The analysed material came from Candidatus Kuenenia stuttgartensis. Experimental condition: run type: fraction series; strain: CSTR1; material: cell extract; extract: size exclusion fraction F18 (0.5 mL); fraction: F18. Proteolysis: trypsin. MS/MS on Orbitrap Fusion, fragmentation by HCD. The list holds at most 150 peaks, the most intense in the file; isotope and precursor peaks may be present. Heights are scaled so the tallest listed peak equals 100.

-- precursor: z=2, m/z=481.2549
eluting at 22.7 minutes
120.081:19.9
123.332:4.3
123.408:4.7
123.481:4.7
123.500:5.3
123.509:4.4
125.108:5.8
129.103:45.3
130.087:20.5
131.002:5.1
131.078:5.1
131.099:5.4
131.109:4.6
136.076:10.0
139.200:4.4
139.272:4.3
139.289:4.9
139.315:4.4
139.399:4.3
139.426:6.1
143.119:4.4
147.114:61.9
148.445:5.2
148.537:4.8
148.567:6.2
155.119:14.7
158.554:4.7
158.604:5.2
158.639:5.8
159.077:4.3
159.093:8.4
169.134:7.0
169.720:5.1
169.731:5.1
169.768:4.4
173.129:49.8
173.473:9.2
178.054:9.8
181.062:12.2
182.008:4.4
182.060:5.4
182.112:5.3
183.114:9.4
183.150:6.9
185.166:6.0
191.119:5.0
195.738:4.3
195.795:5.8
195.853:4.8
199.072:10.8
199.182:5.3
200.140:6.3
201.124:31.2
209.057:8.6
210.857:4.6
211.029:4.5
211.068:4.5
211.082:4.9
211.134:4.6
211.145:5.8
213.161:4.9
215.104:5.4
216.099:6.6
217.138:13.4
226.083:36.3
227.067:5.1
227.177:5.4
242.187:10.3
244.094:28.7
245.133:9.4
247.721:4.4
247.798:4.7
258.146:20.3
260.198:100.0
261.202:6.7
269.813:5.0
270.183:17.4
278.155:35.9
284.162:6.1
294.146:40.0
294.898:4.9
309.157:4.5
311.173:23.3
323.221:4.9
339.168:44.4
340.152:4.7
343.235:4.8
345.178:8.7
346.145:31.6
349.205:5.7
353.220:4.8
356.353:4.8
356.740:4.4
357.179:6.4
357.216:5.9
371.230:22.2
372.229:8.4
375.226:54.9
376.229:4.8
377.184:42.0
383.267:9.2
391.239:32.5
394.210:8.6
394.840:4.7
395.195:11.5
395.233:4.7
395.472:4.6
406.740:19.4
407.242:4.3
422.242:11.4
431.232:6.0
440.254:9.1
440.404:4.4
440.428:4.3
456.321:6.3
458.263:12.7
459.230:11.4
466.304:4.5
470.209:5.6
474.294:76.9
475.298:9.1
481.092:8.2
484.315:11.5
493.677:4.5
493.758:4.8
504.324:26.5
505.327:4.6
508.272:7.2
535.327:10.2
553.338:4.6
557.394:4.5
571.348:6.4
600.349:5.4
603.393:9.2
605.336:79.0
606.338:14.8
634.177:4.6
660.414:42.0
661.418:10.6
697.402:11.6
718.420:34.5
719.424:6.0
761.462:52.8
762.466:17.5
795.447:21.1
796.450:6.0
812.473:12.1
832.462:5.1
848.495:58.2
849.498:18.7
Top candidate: ENLMVDLK
Assignment confidence: almost certain
Chemical formula: C41H72N10O14S | Precursor error: +0.2 ppm | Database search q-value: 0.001 | Specificity: one end was not made by the enzyme | Residues whose order the peaks leave open: none
Interpreted peaks: 129.103: y1-H2O | 130.087: y1-NH3 | 147.114: y1 | 216.099: a2 | 226.083: b2-H2O | 227.067: b2-NH3 | 242.187: y2-H2O | 244.094: b2 | 260.198: y2 | 261.202: y2 isotope | 339.168: b3-H2O | 340.152: b3-NH3 | 346.145: int(MVD) | 357.179: b3 | 357.216: y3-H2O | 375.226: y3 | 376.229: y3 isotope | 459.230: int(LMVD) | 470.209: b4-H2O | 474.294: y4 | 475.298: y4 isotope | 605.336: y5 | 606.338: y5 isotope | 718.420: y6 | 719.424: y6 isotope | 832.462: y7